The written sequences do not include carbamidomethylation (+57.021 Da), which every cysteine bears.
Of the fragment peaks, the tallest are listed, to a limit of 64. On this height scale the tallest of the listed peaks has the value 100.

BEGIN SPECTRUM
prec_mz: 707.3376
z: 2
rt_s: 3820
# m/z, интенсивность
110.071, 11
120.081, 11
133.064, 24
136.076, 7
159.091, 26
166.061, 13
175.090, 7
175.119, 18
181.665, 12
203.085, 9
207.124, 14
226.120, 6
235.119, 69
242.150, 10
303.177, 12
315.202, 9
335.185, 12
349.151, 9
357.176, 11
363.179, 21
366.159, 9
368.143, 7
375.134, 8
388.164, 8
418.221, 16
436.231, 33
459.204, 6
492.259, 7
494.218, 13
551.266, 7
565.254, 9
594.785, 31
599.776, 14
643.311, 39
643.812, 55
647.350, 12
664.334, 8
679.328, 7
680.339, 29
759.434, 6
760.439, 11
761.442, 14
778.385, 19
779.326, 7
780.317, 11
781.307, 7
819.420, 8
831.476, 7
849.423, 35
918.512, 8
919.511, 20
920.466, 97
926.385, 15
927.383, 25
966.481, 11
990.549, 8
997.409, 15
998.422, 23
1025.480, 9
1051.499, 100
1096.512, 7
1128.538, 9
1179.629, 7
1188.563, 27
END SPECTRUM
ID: GAPHMAANLDFNR
P(correct): 0.99
Chemical formula: C60H92N20O18S
Calculated mass: 1412.6619 Da
Explained intensity: 59%
Peak assignments: 110.071 (imm. H); 120.081 (imm. F); 175.090 (internal-MA-28); 175.119 (y1); 203.085 (internal-MA); 207.124 (internal-PH-28); 226.120 (b3); 235.119 (internal-PH); 335.185 (a4); 363.179 (b4); 366.159 (internal-PHM); 388.164 (internal-MAAN); 418.221 (y3-18); 436.231 (y3); 494.218 (b5); 565.254 (b6); 594.785 (y10^2); 643.311 (y11^2); 643.812 (y11^2 M+1); 778.385 (y6); 849.423 (y7); 920.466 (y8); 1051.499 (y9); 1188.563 (y10)

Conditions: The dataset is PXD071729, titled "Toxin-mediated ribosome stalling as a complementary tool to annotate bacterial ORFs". This one is from Mycobacterium tuberculosis H37Rv. Peptides were produced with trypsin as the protease. These spectra were measured on Orbitrap Eclipse.